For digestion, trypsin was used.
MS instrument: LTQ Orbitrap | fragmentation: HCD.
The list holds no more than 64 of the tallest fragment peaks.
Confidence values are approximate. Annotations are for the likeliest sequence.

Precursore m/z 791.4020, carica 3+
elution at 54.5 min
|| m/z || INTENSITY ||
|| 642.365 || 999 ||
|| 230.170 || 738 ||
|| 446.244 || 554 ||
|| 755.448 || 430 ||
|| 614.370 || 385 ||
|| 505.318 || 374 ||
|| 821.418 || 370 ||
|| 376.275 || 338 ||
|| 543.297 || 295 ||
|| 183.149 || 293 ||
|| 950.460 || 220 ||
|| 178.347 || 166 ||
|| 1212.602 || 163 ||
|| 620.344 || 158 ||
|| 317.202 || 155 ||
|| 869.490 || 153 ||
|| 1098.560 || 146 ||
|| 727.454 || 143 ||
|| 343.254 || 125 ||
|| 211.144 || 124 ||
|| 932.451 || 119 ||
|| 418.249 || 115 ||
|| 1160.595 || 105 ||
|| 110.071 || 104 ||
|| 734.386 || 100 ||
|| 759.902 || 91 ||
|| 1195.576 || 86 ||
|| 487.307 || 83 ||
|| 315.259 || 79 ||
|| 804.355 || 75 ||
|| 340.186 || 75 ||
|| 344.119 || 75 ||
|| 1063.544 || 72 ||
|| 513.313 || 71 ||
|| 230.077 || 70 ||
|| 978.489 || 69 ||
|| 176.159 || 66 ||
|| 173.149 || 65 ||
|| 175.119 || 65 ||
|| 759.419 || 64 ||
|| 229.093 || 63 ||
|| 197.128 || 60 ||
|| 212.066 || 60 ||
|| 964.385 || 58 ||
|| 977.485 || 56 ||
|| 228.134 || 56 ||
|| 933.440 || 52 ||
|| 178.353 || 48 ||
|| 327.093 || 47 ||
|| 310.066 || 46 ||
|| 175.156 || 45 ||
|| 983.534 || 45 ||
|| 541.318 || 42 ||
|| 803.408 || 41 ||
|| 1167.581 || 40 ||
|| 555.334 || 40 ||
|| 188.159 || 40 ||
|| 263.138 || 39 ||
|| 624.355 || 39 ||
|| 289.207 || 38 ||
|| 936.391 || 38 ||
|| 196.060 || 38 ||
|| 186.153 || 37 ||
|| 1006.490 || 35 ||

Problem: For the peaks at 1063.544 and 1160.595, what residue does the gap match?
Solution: The spacing of 97.051 matches proline (P), whose residue mass is 97.053.

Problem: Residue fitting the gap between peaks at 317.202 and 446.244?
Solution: The distance between the peaks is 129.042, which fits the residue mass of glutamate (E), 129.043.

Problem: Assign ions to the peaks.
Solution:
mz,ion
376.275,y1
505.318,y2
620.344,y3
734.386,y4
821.418,y5
950.460,y6
1063.544,y7
1160.595,y8
317.202,b1
446.244,b2
543.297,b3
642.365,b4
755.448,b5
869.490,b6
983.534,b7
1098.560,b8
1212.602,b9
487.307,y2-H2O
803.408,y5-H2O
932.451,y6-H2O
933.440,y6-NH3
624.355,b4-H2O
1195.576,b9-NH3
289.207,a1
418.249,a2
614.370,a4
727.454,a5
183.149,internal PL-CO
197.128,internal PV
211.144,internal PL
228.134,internal IN
229.093,internal NN
230.077,internal ND
340.186,internal PLE
344.119,internal NND
230.170,tag ion

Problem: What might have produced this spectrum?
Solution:
1. [TMT6plex]-SEPVINNDNPLESNDEK[TMT6plex]	99%